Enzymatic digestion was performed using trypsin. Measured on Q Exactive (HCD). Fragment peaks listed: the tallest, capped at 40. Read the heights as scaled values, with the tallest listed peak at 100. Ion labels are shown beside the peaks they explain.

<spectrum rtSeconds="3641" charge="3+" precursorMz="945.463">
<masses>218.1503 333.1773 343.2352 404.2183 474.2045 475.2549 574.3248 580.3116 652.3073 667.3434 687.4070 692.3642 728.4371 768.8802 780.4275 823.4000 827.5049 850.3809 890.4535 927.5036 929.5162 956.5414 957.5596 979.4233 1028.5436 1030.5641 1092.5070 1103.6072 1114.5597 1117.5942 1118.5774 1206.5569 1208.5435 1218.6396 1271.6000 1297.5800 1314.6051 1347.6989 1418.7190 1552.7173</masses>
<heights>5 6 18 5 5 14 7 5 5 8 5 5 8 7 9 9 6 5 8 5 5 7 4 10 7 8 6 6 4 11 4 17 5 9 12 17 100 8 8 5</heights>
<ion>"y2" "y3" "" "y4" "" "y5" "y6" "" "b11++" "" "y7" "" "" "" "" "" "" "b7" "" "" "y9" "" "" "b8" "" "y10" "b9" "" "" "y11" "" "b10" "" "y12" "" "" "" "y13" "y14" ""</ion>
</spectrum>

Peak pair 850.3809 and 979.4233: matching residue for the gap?
The gap amounts to 129.0424; the matching residue is glutamate (E) at residue mass 129.0426.

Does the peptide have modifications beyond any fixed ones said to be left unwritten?
Yes, the peptide is modified: carbamidomethylation on C4.

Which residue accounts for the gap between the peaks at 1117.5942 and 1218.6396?
Gap: 101.0454 | Match: threonine (T) | Residue mass: 101.0477

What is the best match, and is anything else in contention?
KTDC(+57.02)TMLEINPLAETSTNQLVAADAK
Probability: 90%

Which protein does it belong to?
Succinate--CoA ligase [ADP-forming] subunit beta, mitochondrial (At2g20420, O82662, Arabidopsis thaliana), residues 224 to 249; it is shared, with other genes numbering 2.

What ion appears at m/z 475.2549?
The signal at m/z 475.2549 corresponds to y5, namely the last 5 residues (AADAK), charge 1+.